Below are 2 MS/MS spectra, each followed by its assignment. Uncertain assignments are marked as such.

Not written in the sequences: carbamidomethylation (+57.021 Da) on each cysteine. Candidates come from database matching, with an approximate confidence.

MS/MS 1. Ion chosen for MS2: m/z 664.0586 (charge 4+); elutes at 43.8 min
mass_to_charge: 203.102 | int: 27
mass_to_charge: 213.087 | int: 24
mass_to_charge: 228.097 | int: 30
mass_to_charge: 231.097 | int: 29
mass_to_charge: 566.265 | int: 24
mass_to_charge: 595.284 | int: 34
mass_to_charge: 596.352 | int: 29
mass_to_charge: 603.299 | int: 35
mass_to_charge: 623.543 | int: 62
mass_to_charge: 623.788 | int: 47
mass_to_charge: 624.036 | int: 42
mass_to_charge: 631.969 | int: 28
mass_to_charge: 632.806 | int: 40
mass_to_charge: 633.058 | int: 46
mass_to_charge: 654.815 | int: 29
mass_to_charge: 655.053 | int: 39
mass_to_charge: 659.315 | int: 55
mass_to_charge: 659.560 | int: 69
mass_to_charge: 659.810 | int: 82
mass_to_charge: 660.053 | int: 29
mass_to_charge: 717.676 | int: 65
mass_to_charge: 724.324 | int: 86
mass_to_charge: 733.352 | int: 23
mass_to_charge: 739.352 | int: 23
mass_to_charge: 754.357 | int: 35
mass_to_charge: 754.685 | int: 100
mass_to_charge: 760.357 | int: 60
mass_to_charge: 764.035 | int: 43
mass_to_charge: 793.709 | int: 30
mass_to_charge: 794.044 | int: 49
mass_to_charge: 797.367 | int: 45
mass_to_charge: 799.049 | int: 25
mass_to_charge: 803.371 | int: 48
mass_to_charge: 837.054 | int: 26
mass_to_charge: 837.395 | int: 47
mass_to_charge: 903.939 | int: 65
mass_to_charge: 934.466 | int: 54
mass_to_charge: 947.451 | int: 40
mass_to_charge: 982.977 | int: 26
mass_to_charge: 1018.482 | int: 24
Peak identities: 595.28 -> y4, 724.32 -> y5 +E, 837.40 -> y6 +L, 934.47 -> y7 +P, 903.94 -> y14++, 947.45 -> y15++ +S, 631.97 -> y15+++, 982.98 -> y16++ +A, 1018.48 -> y17++ +A, 717.68 -> y18+++ +D, 760.36 -> y19+++ +Q, 837.05 -> y21+++ +TE, 803.37 -> b15++, 228.10 -> b3-H2O, 659.56 -> precursor-H2O++++, 659.81 -> precursor-NH3++++, 203.10 -> int TE-CO, 213.09 -> int TE-H2O, 231.10 -> int TE
Possible sequences:
  GSTEQDAASPEKEKM(+15.99)NPLEQYER (prob. 0.99)
Monoisotopic mass: 2652.1973 Da
Intensity explained: 50%
Bonds covered: 12 of 22
From protein: Amyloid beta precursor like protein 1 (APLP1, P51693)

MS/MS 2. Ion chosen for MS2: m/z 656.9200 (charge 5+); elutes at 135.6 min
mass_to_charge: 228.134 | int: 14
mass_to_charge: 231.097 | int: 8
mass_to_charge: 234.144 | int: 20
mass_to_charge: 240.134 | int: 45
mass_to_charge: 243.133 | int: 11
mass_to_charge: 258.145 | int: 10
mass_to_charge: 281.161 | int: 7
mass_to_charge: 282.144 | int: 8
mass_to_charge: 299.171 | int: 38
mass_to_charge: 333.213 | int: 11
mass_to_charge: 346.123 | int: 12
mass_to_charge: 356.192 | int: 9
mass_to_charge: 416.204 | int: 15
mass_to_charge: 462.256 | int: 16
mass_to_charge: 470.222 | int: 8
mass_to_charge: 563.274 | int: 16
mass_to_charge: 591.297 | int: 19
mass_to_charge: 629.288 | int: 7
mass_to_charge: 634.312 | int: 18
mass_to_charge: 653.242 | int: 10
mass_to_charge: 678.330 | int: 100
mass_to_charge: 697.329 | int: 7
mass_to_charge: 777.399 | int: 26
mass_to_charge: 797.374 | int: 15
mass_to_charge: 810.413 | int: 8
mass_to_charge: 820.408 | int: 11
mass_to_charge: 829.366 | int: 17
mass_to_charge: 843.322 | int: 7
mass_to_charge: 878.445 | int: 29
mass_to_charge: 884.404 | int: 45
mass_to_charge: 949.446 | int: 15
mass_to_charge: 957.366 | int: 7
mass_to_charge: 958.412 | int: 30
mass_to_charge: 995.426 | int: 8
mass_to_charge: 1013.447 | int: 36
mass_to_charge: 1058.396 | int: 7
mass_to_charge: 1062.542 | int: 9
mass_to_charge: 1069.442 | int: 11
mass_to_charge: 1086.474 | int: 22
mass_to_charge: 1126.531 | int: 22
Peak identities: 234.14 -> y2 +SK, 333.21 -> y3 +V, 462.26 -> y4 +E, 591.30 -> y5 +E, 678.33 -> y6 +S, 777.40 -> y7 +V, 878.45 -> y8 +T, 258.15 -> b2 +EK, 820.41 -> y15-H2O++, 240.13 -> b2-H2O, 470.22 -> b4-H2O, 231.10 -> int TE, 243.13 -> int LE, 346.12 -> int SEE
Possible sequences:
  EKTEAEPTHVN(+0.98)EEKLEHETAVTVSEEVSK (prob. 0.80)
  EKTEAEPTHVNEEKLEHETAVTVSEEVSK picked at isotope +1 (prob. 0.05)
From protein: A-kinase anchor protein 12 (AKAP12, Q02952)

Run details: Organism: Homo sapiens. Proteins were cut into peptides with trypsin. Fragmentation mode: HCD.